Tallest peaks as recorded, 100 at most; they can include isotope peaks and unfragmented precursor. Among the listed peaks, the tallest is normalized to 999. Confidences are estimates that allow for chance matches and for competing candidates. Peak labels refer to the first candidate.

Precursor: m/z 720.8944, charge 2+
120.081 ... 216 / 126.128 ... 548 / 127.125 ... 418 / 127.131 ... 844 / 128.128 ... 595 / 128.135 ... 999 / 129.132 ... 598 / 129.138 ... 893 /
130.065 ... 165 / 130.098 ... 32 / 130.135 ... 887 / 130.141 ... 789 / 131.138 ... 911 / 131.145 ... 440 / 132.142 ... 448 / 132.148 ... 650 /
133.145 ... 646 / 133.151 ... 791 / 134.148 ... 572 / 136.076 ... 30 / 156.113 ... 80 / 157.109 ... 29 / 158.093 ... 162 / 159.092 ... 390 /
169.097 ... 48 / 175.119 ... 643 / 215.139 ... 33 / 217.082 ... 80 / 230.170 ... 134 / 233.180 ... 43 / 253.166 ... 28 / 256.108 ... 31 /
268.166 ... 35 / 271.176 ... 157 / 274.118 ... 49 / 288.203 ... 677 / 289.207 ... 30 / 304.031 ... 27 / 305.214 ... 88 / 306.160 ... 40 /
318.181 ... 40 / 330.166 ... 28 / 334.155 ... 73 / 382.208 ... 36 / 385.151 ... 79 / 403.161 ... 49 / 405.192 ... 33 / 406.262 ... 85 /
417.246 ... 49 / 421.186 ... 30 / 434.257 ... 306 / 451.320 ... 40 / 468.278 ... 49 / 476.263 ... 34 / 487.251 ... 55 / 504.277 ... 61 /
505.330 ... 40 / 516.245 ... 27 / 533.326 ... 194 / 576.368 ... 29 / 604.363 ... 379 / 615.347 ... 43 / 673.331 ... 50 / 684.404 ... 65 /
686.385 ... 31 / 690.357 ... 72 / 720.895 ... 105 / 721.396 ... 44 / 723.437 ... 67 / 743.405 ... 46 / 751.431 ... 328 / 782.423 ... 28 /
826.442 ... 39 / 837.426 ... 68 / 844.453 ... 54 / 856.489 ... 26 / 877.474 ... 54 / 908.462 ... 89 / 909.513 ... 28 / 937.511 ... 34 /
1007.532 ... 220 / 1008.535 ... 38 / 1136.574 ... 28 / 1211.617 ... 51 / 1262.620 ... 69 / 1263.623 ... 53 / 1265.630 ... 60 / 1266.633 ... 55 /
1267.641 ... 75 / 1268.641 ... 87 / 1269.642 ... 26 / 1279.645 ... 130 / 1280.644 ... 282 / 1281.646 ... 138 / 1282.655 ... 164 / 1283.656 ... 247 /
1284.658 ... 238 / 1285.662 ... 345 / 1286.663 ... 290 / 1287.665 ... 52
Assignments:
m/z 175.119: y1
m/z 288.203: y2
m/z 417.246: y3
m/z 504.277: y4
m/z 690.357: y5
m/z 837.426: y6
m/z 908.462: y7
m/z 1007.532: y8
m/z 434.257: b1
m/z 533.326: b2
m/z 604.363: b3
m/z 751.431: b4
m/z 937.511: b5
m/z 157.109: y1-H2O
m/z 158.093: y1-NH3
m/z 271.176: y2-NH3
m/z 487.251: y4-NH3
m/z 673.331: y5-NH3
m/z 406.262: a1
m/z 505.330: a2
m/z 576.368: a3
m/z 723.437: a4
m/z 909.513: a5
m/z 720.895: prec++
m/z 217.082: SE internal
m/z 256.108: WS-H2O internal
m/z 274.118: WS internal
m/z 306.160: FW-CO internal
m/z 318.181: VAF internal
m/z 330.166: SEL internal
m/z 334.155: FW internal
m/z 385.151: WSE-H2O internal
m/z 403.161: WSE internal
m/z 405.192: AFW internal
m/z 421.186: FWS internal
m/z 516.245: WSEL internal
m/z 120.081: Imm-F
m/z 159.092: Imm-W
m/z 305.214: tag ion
m/z 126.128: tag reporter
m/z 127.125: tag reporter
m/z 127.131: tag reporter
m/z 128.128: tag reporter
m/z 128.135: tag reporter
m/z 129.132: tag reporter
m/z 129.138: tag reporter
m/z 130.135: tag reporter
m/z 130.141: tag reporter
m/z 131.138: tag reporter
m/z 131.145: tag reporter
m/z 132.142: tag reporter
m/z 132.148: tag reporter
m/z 133.145: tag reporter
m/z 133.151: tag reporter
m/z 134.148: tag reporter
m/z 289.207: y2 isotope
m/z 721.396: prec++ isotope
m/z 1008.535: y8 isotope
Call: (+304.21)-EVAFWSELR, probability 99%
Mods: a TMTpro tag on the N-terminus
Matched intensity: 82%
Bonds covered: 8 of 8
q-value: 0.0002
Organism: Rattus norvegicus
Neutral mass: 1439.774 Da
Residues the ladder does not order: none
Likely also present: (+304.21)-YFAGTMAEETAPAVLER, 3+, precursor 720.70. Ions: b2 615.347, y6 684.404, b3 686.385, b4 743.405, b5 844.453, y8 856.489

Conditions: Species of origin: Rattus norvegicus. Experimental condition: strain: Wistar (RjHan:WI), male; material: liver; fraction: 1. Proteins were cut into peptides with trypsin. These are HCD spectra acquired on Q Exactive HF.